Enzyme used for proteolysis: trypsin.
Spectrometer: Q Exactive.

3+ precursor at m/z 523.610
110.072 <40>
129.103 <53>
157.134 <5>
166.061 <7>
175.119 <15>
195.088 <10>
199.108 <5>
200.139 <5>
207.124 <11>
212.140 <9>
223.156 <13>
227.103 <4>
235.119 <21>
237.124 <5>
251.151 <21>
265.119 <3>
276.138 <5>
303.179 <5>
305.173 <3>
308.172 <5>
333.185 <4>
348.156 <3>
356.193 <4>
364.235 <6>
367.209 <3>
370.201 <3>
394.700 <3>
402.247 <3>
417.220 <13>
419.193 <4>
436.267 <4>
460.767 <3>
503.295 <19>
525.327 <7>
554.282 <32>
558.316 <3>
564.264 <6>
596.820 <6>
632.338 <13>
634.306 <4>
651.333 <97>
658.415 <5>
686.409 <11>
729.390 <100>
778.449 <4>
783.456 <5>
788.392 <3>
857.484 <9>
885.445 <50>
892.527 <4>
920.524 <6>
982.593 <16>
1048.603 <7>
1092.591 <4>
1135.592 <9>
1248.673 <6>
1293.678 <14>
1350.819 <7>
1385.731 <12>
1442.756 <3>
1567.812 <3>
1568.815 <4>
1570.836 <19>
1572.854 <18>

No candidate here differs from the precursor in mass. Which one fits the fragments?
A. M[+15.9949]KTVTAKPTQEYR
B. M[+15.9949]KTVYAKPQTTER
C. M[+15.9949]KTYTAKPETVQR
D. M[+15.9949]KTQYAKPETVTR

M[+15.9949]KTYTAKPETVQR, option C. The number of matched b and y ions is 4 for A, 5 for B, 10 for C and 4 for D.

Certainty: confident
Identified fragments:
175.119 → y1+
212.140 → b2-CH4SO+
276.138 → b2+
303.179 → y2+
348.156 → b6-NH3++
356.193 → y6-H2O++
402.247 → y3+
503.295 → y4+
596.820 → y10++
632.338 → y5+
729.390 → y6+
857.484 → y7+
1293.678 → y11+
1568.815 → prec+